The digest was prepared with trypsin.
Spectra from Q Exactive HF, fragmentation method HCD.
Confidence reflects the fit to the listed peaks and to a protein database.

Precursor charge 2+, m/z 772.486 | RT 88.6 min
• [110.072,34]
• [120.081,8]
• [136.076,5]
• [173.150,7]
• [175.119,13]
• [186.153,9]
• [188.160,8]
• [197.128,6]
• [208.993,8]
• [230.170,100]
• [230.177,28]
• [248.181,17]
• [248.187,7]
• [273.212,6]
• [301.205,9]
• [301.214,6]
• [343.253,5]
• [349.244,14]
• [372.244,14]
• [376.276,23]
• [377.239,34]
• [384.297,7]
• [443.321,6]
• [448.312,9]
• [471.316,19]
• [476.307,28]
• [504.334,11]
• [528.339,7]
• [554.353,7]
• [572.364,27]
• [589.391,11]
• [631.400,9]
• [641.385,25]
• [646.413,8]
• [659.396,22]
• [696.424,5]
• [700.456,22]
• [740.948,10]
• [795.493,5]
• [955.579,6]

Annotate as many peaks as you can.
120.081 = Imm-F | 230.170 = cleaved tag | 349.244 = a1 | 376.276 = y1 | 377.239 = b1 | 448.312 = a2 | 476.307 = b2 | 504.334 = y2 | 589.391 = b3 | 646.413 = b4 | 700.456 = y4 | 955.579 = y7

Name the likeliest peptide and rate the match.
1. [+229.1629]-FVLGPTPVQK[+229.1629]	near certain

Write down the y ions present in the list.
y1, y2, y4 and y7.

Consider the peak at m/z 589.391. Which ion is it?
The ion b3 accounts for m/z 589.391: the first 3 residues (FVL), charge 1+.

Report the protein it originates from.
Fibroblast growth factor receptor substrate 2 (FRS2, Q8WU20), residues 251 to 260.